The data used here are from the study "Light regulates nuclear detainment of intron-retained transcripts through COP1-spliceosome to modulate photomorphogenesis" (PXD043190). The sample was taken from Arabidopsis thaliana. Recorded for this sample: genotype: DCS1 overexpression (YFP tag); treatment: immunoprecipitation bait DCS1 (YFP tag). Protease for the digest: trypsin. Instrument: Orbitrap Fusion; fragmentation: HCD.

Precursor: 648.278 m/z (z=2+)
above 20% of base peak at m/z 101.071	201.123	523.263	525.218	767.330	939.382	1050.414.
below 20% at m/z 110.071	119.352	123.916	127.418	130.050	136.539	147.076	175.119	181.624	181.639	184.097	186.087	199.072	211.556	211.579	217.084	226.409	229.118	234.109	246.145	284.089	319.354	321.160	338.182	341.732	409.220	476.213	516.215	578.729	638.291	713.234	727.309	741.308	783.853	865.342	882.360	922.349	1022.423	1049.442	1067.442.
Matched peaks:
m/z 175.119: y1 +R
m/z 338.182: y2 +Y
m/z 409.220: y3 +A
m/z 523.263: y4 +N
m/z 638.291: y5 +D
m/z 767.330: y6 +E
m/z 882.360: y7 +D
m/z 939.382: y8 +G
m/z 1067.442: y9 +Q
m/z 229.118: b2 +DL
m/z 922.349: y8-NH3
m/z 1050.414: y9-NH3
m/z 525.218: y9-H2O++
m/z 201.123: a2
m/z 186.087: internal QG
m/z 101.071: imm Q
Interpretation: DLQGDEDNAYR 0.99
Mods: none
Theoretical neutral mass: 1294.5426 Da
Matched intensity: 73%
Cleavages seen: 9 of 10
From protein: Small ribosomal subunit protein eS1z (RPS3AA, Q9CAV0)
Location: 72-82
Organism: Arabidopsis thaliana
Neutral mass: 1294.541 Da
Order taken from the database: D1-L2